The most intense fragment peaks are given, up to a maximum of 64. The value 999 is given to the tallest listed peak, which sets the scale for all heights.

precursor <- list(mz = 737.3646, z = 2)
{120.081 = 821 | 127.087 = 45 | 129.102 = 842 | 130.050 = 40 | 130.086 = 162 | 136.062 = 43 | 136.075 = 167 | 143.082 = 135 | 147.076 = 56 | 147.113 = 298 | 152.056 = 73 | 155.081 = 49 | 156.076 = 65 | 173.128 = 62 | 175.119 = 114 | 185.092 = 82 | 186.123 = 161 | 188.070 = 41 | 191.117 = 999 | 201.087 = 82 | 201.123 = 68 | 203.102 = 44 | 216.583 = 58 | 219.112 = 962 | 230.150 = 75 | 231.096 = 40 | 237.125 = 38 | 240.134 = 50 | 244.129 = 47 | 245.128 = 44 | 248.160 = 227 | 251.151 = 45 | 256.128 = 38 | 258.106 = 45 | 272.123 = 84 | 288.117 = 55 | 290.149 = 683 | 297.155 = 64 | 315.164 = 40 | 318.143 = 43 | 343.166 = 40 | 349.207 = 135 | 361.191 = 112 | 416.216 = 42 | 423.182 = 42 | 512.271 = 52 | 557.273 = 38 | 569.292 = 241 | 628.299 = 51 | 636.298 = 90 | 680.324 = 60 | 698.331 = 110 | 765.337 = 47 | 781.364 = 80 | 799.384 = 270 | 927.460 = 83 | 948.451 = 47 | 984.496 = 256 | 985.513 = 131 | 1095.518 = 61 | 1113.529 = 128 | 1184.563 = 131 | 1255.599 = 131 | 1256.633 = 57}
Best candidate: AFAAEGKTEGYTTK (prob. 99%)
Modified residues: none | Calculated mass: 1472.7147 Da | Cleavages seen: 12 of 13 | Neutral mass: 1472.715 Da | Termini: one end was not made by the enzyme
Fragment ions: 120.081 is imm. F, 129.102 is y1-H2O, 130.086 is y1-NH3, 136.075 is imm. Y, 143.082 is int AA, 147.113 is y1, 185.092 is int TT-H2O, 186.123 is int GK, 191.117 is a2, 201.087 is int AE, 203.102 is int TT, 219.112 is b2, 230.150 is y2-H2O, 231.096 is int TE, 248.160 is y2, 258.106 is int AEG, 272.123 is int AAE, 288.117 is int TEG, 290.149 is b3, 297.155 is int EGK-H2O, 315.164 is int EGK, 349.207 is y3, 361.191 is b4, 512.271 is y4, 557.273 is y10++, 569.292 is y5, 628.299 is y12++, 680.324 is y6-H2O, 698.331 is y6, 781.364 is y7-H2O, 799.384 is y7, 927.460 is y8, 984.496 is y9, 1095.518 is y10-H2O, 1113.529 is y10, 1184.563 is y11, 1255.599 is y12

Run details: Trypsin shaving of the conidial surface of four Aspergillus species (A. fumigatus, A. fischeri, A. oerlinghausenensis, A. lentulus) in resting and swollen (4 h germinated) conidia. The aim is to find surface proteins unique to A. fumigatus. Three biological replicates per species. Conditions of this sample: material: conidial surface peptides (trypsin shaving); medium: potato dextrose agar. The digesting enzyme was trypsin. The mass spectrometer was Q Exactive HF.